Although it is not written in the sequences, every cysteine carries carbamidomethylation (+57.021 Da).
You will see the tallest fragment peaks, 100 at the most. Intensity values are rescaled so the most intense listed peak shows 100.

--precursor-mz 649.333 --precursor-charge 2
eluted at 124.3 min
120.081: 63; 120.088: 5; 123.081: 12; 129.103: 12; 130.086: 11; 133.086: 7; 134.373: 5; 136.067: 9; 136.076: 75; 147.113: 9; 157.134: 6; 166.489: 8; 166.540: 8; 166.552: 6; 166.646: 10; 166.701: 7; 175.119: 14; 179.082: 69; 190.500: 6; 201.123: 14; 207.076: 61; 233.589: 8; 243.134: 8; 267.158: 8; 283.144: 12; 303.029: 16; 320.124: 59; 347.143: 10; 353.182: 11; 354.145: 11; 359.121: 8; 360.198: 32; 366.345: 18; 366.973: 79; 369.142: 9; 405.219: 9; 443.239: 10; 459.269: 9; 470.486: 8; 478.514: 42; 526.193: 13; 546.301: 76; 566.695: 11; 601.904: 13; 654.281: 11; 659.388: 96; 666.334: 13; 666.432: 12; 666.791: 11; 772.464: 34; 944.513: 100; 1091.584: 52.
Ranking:
1) (carb)-YFGDIISVGQR (prob. 99%)
Formula: C58H88N16O18; Backbone bonds with an ion: 8 of 10; Taxon: Homo sapiens; Observed mass: 1296.651 Da
Fragment ions: 175.119 is y1; 360.198 is y3; 459.269 is y4; 546.301 is y5; 659.388 is y6; 772.464 is y7; 944.513 is y9; 1091.584 is y10; 207.076 is b1; 354.145 is b2; 526.193 is b4; 179.082 is a1; 201.123 is int(IS); 320.124 is int(FGD); 120.081 is imm(F); 136.076 is imm(Y)

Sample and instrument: The sample comes from Homo sapiens. The sample: run type: fraction series; strain: HEK293; material: cells; dose: 25 µg peptide; fraction: 01. The digest was prepared with trypsin. Acquired with HCD fragmentation.